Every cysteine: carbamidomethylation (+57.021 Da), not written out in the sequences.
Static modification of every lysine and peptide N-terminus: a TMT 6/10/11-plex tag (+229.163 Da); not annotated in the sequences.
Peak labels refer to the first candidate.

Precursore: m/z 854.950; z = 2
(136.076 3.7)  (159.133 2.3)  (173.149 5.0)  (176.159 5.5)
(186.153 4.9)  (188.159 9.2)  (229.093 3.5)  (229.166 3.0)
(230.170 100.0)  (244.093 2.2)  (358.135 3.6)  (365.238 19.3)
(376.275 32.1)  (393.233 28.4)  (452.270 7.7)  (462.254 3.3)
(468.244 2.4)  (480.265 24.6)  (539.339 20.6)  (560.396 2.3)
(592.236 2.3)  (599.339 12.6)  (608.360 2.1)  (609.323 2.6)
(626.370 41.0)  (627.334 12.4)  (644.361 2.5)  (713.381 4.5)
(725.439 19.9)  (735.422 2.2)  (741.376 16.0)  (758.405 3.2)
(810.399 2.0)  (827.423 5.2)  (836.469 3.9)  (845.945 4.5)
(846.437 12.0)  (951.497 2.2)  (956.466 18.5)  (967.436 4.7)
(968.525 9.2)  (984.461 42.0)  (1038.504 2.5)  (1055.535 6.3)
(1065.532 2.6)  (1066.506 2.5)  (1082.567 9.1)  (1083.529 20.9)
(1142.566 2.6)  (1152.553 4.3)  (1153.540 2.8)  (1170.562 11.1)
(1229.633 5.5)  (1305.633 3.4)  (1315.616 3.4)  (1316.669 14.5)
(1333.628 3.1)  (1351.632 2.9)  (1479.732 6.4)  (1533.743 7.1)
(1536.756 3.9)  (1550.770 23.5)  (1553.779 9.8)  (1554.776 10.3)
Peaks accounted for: y1+ = 376.275, y2+ = 539.339, y3+ = 626.370, y4+ = 725.439, y6+ = 968.525, y7+ = 1082.567, y8+ = 1229.633, y9+ = 1316.669, b1+ = 393.233, b2+ = 480.265, b3+ = 627.334, b4+ = 741.376, b6+ = 984.461, b7+ = 1083.529, b8+ = 1170.562, b9+ = 1333.628, y3-H2O+ = 608.360, y5-H2O+ = 836.469, y6-NH3+ = 951.497, b2-H2O+ = 462.254, b3-H2O+ = 609.323, b6-NH3+ = 967.436, b7-NH3+ = 1066.506, b8-H2O+ = 1152.553, b8-NH3+ = 1153.540, b9-H2O+ = 1315.616, a1+ = 365.238, a2+ = 452.270, a3+ = 599.339, a4+ = 713.381, a6+ = 956.466, a7+ = 1055.535, a8+ = 1142.566, a9+ = 1305.633, parent-H2O++ = 845.945, parent-NH3++ = 846.437, int. NN = 229.093, int. NE = 244.093, int. NNE = 358.135, immonium Y = 136.076, intact tag = 230.170
What it could be:
* YSFNNEVSYK [99%]
Molecular formula: C73[13C]8H119N15[15N]2O23 | Calculated monoisotopic mass: 1707.8874 Da | Cleavages seen: 8 of 9 | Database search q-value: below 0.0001 | Precursor neutral mass: 1707.885 Da

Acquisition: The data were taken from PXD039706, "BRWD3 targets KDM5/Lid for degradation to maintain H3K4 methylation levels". The sample was prepared from Drosophila melanogaster. Sample details: material: embryos; time: 18-24 h after egg laying; extract: anti-HA immunoprecipitation; mixed conditions: BRWD3-HA IP and Oregon-R control IP, 3 replicates each. Peptides were produced with trypsin as the protease. Instrument = Orbitrap Fusion; fragmentation = HCD.